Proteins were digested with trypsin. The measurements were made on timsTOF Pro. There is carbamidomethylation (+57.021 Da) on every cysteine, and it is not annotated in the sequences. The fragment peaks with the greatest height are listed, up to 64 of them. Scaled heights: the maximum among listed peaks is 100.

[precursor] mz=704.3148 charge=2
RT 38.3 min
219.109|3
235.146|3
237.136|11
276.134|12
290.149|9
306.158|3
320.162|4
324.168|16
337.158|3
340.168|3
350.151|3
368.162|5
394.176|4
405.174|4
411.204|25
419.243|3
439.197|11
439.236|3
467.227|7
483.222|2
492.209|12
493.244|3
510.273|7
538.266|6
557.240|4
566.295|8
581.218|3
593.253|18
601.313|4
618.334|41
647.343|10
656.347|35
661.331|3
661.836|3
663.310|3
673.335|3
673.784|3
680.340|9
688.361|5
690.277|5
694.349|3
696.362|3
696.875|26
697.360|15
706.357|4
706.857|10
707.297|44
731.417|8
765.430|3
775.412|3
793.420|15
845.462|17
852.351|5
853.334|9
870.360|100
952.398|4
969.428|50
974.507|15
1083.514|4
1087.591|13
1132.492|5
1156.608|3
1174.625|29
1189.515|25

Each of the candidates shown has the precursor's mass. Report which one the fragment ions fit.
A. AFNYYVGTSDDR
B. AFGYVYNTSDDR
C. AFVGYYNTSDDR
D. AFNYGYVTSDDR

B.

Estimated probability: 0.99
Peak annotations: y2 290.149 | y3 405.174 | y4 492.209 | y5 593.253 | y6 707.297 | y7 870.360 | y8 969.428 | y9 1132.492 | y10 1189.515 | b2 219.109 | b3 276.134 | b4 439.197 | b5 538.266 | y6-NH3 690.277 | y7-H2O 852.351 | y7-NH3 853.334 | y8-NH3 952.398 | a4 411.204 | a5 510.273 | GYV internal 320.162 | FGY internal 368.162 | FGYV internal 467.227 | GYVY internal 483.222